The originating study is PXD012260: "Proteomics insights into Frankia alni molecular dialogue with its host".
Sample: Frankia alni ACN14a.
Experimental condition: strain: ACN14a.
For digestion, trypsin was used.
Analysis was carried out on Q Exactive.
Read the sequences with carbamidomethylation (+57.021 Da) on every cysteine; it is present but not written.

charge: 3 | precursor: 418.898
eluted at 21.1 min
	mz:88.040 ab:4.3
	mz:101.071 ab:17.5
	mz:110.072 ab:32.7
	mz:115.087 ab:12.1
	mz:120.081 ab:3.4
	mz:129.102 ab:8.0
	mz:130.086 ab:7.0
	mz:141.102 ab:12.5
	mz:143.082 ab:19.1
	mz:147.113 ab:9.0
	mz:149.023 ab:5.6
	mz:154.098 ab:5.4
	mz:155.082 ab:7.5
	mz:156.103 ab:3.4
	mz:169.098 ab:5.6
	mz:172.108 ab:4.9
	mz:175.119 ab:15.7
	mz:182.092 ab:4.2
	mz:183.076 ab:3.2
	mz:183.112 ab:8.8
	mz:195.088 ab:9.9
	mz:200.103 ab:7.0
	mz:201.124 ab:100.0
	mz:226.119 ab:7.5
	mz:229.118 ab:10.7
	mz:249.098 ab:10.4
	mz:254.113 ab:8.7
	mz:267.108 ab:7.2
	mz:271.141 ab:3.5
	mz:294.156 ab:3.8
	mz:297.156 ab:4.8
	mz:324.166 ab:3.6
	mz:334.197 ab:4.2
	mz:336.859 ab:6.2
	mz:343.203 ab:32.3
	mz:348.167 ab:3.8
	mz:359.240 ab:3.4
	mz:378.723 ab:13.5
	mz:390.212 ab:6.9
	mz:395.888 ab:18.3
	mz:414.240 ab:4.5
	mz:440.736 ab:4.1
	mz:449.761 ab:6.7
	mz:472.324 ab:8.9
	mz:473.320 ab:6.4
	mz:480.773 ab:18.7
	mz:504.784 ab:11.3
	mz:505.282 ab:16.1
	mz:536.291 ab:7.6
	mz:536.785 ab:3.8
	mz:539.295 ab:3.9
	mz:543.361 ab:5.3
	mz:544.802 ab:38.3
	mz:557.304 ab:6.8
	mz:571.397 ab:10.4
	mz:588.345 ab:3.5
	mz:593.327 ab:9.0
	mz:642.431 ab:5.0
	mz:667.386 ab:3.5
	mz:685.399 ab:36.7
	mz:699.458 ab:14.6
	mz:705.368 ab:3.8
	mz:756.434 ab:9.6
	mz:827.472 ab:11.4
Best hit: DLQAAAPDRVAK - 0.99
Explained intensity: 52%; Cleavages seen: 8 of 11; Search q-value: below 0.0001; Protein match: Leu/Ile/Val/Thr-binding protein putative signal peptide (FRAAL1482, Q0RQN5); Protein's organism: Frankia alni; Precursor neutral mass: 1253.672 Da; Order not fixed by the main ion series: D1-L2, R9-A11
Interpreted peaks:
	mz:88.040 ab:4.3 "a1"
	mz:101.071 ab:17.5 "imm Q"
	mz:110.072 ab:32.7 "unassigned"
	mz:115.087 ab:12.1 "internal AA-CO"
	mz:120.081 ab:3.4 "unassigned"
	mz:129.102 ab:8.0 "y1-H2O"
	mz:130.086 ab:7.0 "y1-NH3"
	mz:141.102 ab:12.5 "internal AP-CO"
	mz:143.082 ab:19.1 "internal AA"
	mz:147.113 ab:9.0 "y1"
	mz:149.023 ab:5.6 "unassigned"
	mz:154.098 ab:5.4 "unassigned"
	mz:155.082 ab:7.5 "unassigned"
	mz:156.103 ab:3.4 "unassigned"
	mz:169.098 ab:5.6 "internal AP"
	mz:172.108 ab:4.9 "internal QA-CO"
	mz:175.119 ab:15.7 "unassigned"
	mz:182.092 ab:4.2 "unassigned"
	mz:183.076 ab:3.2 "unassigned"
	mz:183.112 ab:8.8 "unassigned"
	mz:195.088 ab:9.9 "unassigned"
	mz:200.103 ab:7.0 "internal QA"
	mz:201.124 ab:100.0 "a2"
	mz:226.119 ab:7.5 "unassigned"
	mz:229.118 ab:10.7 "b2"
	mz:249.098 ab:10.4 "unassigned"
	mz:254.113 ab:8.7 "unassigned"
	mz:267.108 ab:7.2 "unassigned"
	mz:271.141 ab:3.5 "internal QAA"
	mz:294.156 ab:3.8 "unassigned"
	mz:297.156 ab:4.8 "unassigned"
	mz:324.166 ab:3.6 "unassigned"
	mz:334.197 ab:4.2 "y6-H2O^2+"
	mz:336.859 ab:6.2 "unassigned"
	mz:343.203 ab:32.3 "y6^2+"
	mz:348.167 ab:3.8 "unassigned"
	mz:359.240 ab:3.4 "unassigned"
	mz:378.723 ab:13.5 "y7^2+"
	mz:390.212 ab:6.9 "unassigned"
	mz:395.888 ab:18.3 "unassigned"
	mz:414.240 ab:4.5 "y8^2+"
	mz:440.736 ab:4.1 "unassigned"
	mz:449.761 ab:6.7 "y9^2+"
	mz:472.324 ab:8.9 "unassigned"
	mz:473.320 ab:6.4 "y4"
	mz:480.773 ab:18.7 "unassigned"
	mz:504.784 ab:11.3 "y10-H2O^2+"
	mz:505.282 ab:16.1 "unassigned"
	mz:536.291 ab:7.6 "unassigned"
	mz:536.785 ab:3.8 "unassigned"
	mz:539.295 ab:3.9 "internal PDRVA"
	mz:543.361 ab:5.3 "unassigned"
	mz:544.802 ab:38.3 "unassigned"
	mz:557.304 ab:6.8 "unassigned"
	mz:571.397 ab:10.4 "unassigned"
	mz:588.345 ab:3.5 "y5"
	mz:593.327 ab:9.0 "unassigned"
	mz:642.431 ab:5.0 "unassigned"
	mz:667.386 ab:3.5 "y6-H2O"
	mz:685.399 ab:36.7 "y6"
	mz:699.458 ab:14.6 "unassigned"
	mz:705.368 ab:3.8 "unassigned"
	mz:756.434 ab:9.6 "y7"
	mz:827.472 ab:11.4 "y8"